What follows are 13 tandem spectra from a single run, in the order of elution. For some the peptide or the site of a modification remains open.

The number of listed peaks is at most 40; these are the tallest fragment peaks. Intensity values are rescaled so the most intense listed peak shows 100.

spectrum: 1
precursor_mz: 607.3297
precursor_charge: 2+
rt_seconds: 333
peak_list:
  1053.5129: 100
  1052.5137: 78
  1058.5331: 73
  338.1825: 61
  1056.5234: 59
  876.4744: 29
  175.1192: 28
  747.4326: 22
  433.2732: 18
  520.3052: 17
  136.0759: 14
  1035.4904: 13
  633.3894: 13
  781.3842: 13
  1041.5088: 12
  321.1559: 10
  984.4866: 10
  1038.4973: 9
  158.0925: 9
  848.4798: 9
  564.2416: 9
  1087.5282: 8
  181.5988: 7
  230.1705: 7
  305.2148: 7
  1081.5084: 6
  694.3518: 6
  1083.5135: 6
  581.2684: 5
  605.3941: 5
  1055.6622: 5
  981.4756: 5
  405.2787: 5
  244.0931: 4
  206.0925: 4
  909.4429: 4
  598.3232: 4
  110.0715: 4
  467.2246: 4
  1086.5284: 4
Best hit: (tmtpro)-QSLNEYR 99%
From protein: Prostaglandin G/H synthase 2 (Ptgs2, Q05769); Peptide ends: one end was not made by the enzyme
Annotated peaks:
- 338.1825: y2
- 876.4744: b5
- 175.1192: y1
- 747.4326: b4
- 433.2732: b1
- 520.3052: b2
- 136.0759: immonium Y
- 633.3894: b3
- 781.3842: y6
- 321.1559: y2-NH3
- 158.0925: y1-NH3
- 848.4798: a5
- 564.2416: y4-NH3
- 305.2148: tag ion
- 694.3518: y5
- 581.2684: y4
- 605.3941: a3
- 405.2787: a1
- 598.3232: p-H2O++
- 467.2246: y3

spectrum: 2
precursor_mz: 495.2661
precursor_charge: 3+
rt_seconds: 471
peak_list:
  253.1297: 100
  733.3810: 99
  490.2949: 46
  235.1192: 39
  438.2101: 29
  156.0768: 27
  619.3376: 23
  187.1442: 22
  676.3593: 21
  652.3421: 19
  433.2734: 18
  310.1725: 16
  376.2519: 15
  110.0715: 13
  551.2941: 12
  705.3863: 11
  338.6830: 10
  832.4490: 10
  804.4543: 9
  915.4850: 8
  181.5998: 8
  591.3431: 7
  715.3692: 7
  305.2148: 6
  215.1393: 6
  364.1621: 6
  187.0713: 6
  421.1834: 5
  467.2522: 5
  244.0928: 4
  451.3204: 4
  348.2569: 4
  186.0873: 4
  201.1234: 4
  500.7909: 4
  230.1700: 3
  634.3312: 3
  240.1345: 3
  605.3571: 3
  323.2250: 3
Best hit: (tmtpro)-AGGEGGVTLGQPH 99%
From protein: Eukaryotic translation initiation factor 2 subunit 3, X-linked (Eif2s3x, Q9Z0N1); Peptide ends: one end was not made by the enzyme
Annotated peaks:
- 253.1297: y2
- 733.3810: b6
- 490.2949: b3
- 235.1192: y2-H2O
- 438.2101: y4
- 156.0768: y1
- 619.3376: b4
- 187.1442: internal TL-CO
- 676.3593: b5
- 652.3421: y6
- 433.2734: b2
- 376.2519: b1
- 110.0715: immonium H
- 551.2941: y5
- 705.3863: a6
- 832.4490: b7
- 804.4543: a7
- 915.4850: b8-H2O
- 591.3431: a4
- 715.3692: b6-H2O
- 305.2148: tag ion
- 215.1393: internal TL
- 364.1621: y3-NH3
- 187.0713: internal GE
- 421.1834: y4-NH3
- 244.0928: internal GGE
- 348.2569: a1
- 186.0873: internal GQ
- 201.1234: internal VT
- 634.3312: y6-H2O

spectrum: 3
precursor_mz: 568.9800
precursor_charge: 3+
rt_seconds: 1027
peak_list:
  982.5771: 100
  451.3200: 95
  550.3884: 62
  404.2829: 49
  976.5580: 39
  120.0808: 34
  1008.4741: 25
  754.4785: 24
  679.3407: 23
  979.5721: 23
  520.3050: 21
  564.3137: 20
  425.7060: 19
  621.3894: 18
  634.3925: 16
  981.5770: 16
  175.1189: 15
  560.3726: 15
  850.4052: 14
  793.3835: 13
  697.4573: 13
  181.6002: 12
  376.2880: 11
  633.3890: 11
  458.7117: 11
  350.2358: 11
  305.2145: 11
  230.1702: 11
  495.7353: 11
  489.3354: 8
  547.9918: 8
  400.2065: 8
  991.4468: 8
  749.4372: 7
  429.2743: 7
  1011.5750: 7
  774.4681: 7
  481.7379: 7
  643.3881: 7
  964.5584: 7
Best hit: (tmtpro)-VC(cam)DNGTGFVK(tmtpro) 99%
Peptide ends: one end was not made by the enzyme
Annotated peaks:
- 451.3200: y1
- 550.3884: y2
- 404.2829: b1
- 120.0808: immonium F
- 1008.4741: b7
- 754.4785: y4
- 679.3407: b3
- 564.3137: b2
- 850.4052: b5
- 793.3835: b4
- 697.4573: y3
- 376.2880: a1
- 305.2145: tag ion
- 991.4468: b7-NH3

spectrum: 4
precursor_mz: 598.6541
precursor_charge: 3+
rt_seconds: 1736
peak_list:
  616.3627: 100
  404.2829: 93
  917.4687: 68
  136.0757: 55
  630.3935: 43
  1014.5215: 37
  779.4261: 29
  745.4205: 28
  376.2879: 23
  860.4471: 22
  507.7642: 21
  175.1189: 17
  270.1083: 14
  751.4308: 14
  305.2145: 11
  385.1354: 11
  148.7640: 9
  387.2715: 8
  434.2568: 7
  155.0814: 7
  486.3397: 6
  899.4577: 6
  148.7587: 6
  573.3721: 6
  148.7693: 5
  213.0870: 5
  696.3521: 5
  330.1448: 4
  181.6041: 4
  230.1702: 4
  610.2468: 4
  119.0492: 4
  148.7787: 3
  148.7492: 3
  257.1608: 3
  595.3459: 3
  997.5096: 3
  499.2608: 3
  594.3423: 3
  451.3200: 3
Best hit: (tmtpro)-VPDYPGDDGSVLVR isolated at M+1 99%
From protein: Prostaglandin G/H synthase 1 (Ptgs1, P22437)
Annotated peaks:
- 616.3627: b3
- 404.2829: b1
- 917.4687: y9
- 136.0757: immonium Y
- 630.3935: y6
- 1014.5215: y10
- 779.4261: b4
- 745.4205: y7
- 376.2879: a1
- 860.4471: y8
- 507.7642: y10++
- 175.1189: y1
- 270.1083: internal PGD
- 751.4308: a4
- 305.2145: tag ion
- 385.1354: internal PGDD
- 387.2715: y3
- 155.0814: internal PG
- 486.3397: y4
- 899.4577: y9-H2O
- 573.3721: y5
- 213.0870: internal PD
- 257.1608: y2-NH3

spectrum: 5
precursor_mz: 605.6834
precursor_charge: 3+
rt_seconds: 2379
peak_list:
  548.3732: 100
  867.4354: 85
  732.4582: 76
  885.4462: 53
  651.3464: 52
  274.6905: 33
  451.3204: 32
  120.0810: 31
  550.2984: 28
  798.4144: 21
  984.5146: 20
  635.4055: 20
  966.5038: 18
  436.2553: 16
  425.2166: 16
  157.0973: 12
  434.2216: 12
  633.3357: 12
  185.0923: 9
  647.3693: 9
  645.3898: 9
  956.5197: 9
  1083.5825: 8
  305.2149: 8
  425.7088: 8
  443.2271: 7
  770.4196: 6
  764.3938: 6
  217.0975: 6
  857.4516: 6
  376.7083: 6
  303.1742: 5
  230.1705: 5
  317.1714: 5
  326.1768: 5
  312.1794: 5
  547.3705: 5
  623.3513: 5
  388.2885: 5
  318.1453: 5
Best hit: (tmtpro)-MNTFSVVPSPK(tmtpro) 99%
Peptide ends: one end was not made by the enzyme
Annotated peaks:
- 548.3732: y2
- 867.4354: b5-H2O
- 732.4582: y4
- 885.4462: b5
- 651.3464: b3
- 274.6905: y2++
- 451.3204: y1
- 120.0810: immonium F
- 550.2984: b2
- 798.4144: b4
- 984.5146: b6
- 635.4055: y3
- 966.5038: b6-H2O
- 436.2553: b1
- 157.0973: internal PS-CO
- 633.3357: b3-H2O
- 185.0923: internal PS
- 956.5197: a6
- 1083.5825: b7
- 305.2149: tag ion
- 770.4196: a4
- 857.4516: a5
- 623.3513: a3

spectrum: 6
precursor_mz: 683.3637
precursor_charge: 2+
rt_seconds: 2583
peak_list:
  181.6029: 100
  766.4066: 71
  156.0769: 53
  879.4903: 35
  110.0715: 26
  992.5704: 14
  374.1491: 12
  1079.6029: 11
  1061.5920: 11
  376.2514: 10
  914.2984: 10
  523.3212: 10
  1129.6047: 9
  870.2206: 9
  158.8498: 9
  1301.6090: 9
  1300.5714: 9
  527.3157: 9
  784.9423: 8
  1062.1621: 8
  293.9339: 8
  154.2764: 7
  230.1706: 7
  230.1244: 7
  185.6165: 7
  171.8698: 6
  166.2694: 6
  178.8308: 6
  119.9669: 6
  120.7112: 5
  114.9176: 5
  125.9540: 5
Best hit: (tmtpro)-AFGADLISMH 99%
From protein: Lymphocyte antigen 75 (Ly75, Q60767); Peptide ends: one end was not made by the enzyme
Annotated peaks:
- 766.4066: b5
- 156.0769: y1
- 879.4903: b6
- 110.0715: immonium H
- 992.5704: b7
- 374.1491: y3
- 1079.6029: b8
- 1061.5920: b8-H2O
- 376.2514: b1
- 523.3212: b2

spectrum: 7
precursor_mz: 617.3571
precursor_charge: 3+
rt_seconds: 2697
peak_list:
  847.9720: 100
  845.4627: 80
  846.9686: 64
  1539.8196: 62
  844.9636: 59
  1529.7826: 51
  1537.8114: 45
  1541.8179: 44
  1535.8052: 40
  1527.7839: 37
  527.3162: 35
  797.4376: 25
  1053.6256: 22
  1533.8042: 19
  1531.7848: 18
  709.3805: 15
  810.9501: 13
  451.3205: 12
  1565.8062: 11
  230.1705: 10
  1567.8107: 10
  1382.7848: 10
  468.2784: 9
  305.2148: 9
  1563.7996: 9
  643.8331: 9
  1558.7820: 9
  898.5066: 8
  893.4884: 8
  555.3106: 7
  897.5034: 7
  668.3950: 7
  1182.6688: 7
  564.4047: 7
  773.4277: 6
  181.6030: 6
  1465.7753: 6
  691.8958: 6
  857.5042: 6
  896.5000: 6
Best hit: no peptide assigned

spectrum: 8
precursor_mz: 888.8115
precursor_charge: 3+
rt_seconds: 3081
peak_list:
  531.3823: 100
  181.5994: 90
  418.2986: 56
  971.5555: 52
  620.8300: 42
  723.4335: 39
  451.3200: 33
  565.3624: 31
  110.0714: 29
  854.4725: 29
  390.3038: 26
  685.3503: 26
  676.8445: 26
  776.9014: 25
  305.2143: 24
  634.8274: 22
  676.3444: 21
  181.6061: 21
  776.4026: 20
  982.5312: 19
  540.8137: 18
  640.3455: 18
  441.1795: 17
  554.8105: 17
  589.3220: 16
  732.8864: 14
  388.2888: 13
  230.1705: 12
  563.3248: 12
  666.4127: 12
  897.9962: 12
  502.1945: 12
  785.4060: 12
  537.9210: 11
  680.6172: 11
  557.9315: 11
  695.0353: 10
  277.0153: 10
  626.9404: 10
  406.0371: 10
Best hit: (tmtpro)-ILPPMDHC(cam)TISLQMGTNK(tmtpro) 99%
From protein: Calponin-2 (Cnn2, Q08093); Peptide ends: one end was not made by the enzyme
Annotated peaks:
- 531.3823: b2
- 418.2986: b1
- 971.5555: b6
- 723.4335: y4
- 451.3200: y1
- 565.3624: y2
- 110.0714: immonium H
- 854.4725: y5
- 390.3038: a1
- 685.3503: b9++
- 676.8445: b9-H2O++ isotope
- 776.9014: b11-H2O++ isotope
- 305.2143: tag ion
- 634.8274: b8++
- 676.3444: b9-H2O++
- 776.4026: b11-H2O++
- 982.5312: y6
- 441.1795: internal PPMD
- 554.8105: b7++
- 732.8864: b10-H2O++
- 666.4127: y3
- 785.4060: b11++

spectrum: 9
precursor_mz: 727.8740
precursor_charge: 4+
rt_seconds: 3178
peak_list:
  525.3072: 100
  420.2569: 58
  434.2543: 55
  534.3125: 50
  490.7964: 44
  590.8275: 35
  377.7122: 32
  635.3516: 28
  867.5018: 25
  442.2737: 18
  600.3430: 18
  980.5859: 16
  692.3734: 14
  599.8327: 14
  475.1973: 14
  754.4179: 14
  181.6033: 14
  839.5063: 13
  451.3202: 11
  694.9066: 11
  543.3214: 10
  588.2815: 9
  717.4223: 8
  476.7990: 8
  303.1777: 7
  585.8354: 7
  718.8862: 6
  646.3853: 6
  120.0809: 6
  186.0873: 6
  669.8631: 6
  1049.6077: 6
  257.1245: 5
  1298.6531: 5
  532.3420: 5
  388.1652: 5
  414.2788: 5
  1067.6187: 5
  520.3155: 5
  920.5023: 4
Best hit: unidentified

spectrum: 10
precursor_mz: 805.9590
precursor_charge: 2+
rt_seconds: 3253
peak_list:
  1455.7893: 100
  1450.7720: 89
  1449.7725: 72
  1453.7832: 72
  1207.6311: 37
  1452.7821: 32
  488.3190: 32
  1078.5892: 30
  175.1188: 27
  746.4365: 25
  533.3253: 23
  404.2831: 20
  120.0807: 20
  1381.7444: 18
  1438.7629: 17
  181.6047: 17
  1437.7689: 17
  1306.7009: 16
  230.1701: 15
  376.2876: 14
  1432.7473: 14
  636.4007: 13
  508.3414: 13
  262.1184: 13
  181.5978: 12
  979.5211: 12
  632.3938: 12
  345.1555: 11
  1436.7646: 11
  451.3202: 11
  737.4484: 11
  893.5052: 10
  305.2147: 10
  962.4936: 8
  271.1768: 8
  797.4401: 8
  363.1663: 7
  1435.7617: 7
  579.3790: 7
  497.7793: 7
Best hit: (tmtpro)-VEVNFTESLLR 99%
From protein: Programmed cell death protein 10 (Pdcd10, Q8VE70); Peptide ends: one end was not made by the enzyme
Annotated peaks:
- 1207.6311: y10
- 488.3190: y4
- 1078.5892: y9
- 175.1188: y1
- 746.4365: b4
- 533.3253: b2
- 404.2831: b1
- 120.0807: immonium F
- 376.2876: a1
- 979.5211: y8
- 632.3938: b3
- 345.1555: internal NFT-H2O
- 893.5052: b5
- 305.2147: tag ion
- 962.4936: y8-NH3
- 271.1768: y2-NH3
- 797.4401: p-NH3++
- 363.1663: internal NFT

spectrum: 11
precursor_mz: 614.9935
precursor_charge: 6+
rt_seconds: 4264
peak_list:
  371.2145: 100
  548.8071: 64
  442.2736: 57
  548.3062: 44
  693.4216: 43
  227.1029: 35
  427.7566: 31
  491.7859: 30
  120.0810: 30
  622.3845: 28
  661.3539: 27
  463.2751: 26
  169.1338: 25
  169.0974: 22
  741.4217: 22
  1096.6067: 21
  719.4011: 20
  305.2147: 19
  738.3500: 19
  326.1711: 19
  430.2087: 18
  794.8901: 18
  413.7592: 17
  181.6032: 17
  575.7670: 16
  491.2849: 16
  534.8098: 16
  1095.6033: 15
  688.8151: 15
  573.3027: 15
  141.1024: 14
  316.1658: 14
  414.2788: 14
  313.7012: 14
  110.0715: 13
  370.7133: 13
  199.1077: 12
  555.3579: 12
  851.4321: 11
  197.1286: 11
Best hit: no reliable match

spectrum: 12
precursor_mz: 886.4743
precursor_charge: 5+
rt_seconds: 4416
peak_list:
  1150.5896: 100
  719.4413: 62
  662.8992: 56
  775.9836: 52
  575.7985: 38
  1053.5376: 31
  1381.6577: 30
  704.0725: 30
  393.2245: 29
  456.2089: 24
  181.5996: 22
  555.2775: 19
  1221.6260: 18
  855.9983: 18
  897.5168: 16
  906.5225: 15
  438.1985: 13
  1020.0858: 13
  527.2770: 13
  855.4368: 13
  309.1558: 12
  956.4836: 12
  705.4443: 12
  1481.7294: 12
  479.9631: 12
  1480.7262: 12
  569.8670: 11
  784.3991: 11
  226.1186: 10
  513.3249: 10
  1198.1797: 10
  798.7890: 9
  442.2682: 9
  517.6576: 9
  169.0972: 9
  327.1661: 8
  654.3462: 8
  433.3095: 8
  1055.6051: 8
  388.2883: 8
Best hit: (tmtpro)-KK(tmtpro)C(cam)LGELIC(cam)TLNAANVPAGTEVVC(cam)APPTAYIDFAR 98%
From protein: Triosephosphate isomerase (Tpi1, P17751)
Annotated peaks:
- 1150.5896: y10
- 719.4413: b7++
- 662.8992: b6++
- 775.9836: b8++
- 575.7985: y10++
- 1053.5376: y9
- 1381.6577: y12
- 704.0725: b13+++
- 393.2245: y3
- 456.2089: internal PAGTE
- 555.2775: internal PAGTEV
- 1221.6260: y11
- 855.9983: b9++
- 897.5168: b10-H2O++
- 906.5225: b10++
- 1020.0858: b12++
- 527.2770: y9++
- 855.4368: y7
- 956.4836: y8
- 1481.7294: y13 isotope
- 479.9631: b7+++
- 1480.7262: y13
- 569.8670: b4++
- 784.3991: y6
- 226.1186: internal PAG
- 513.3249: b3++
- 798.7890: b16+++
- 442.2682: b6+++
- 517.6576: b8+++
- 169.0972: internal PA
- 327.1661: internal PAGT
- 433.3095: b1
- 1055.6051: b13++

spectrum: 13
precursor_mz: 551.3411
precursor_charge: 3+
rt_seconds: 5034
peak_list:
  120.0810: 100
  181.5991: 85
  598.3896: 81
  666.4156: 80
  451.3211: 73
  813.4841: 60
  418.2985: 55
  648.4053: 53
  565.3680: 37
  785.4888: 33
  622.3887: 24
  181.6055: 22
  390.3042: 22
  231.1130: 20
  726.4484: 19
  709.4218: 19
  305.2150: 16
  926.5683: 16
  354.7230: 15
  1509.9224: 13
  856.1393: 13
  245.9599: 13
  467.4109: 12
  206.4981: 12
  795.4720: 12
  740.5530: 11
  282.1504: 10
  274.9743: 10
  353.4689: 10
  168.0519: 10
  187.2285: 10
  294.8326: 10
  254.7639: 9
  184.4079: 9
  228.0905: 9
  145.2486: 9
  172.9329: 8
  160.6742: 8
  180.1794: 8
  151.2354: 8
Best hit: (tmtpro)-LFTFIQFK(tmtpro) 99%
From protein: RNA-binding protein Ro60 (RO60, O08848); Peptide ends: one end was not made by the enzyme
Annotated peaks:
- 120.0810: immonium F
- 598.3896: y2
- 666.4156: b3
- 451.3211: y1
- 813.4841: b4
- 418.2985: b1
- 648.4053: b3-H2O
- 565.3680: b2
- 785.4888: a4
- 390.3042: a1
- 726.4484: y3
- 709.4218: y3-NH3
- 305.2150: tag ion
- 926.5683: b5
- 795.4720: b4-H2O

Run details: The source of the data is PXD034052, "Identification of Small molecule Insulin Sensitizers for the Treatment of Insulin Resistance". Species of origin: Mus musculus. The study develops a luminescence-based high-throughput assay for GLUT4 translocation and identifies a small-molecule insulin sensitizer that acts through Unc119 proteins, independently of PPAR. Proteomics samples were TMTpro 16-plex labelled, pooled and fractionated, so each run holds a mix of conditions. The sample: multiplex: pooled TMTpro-16plex channels of mixed experimental conditions. Digestion protease: trypsin. Precursors were fragmented using HCD; instrument: Orbitrap Eclipse.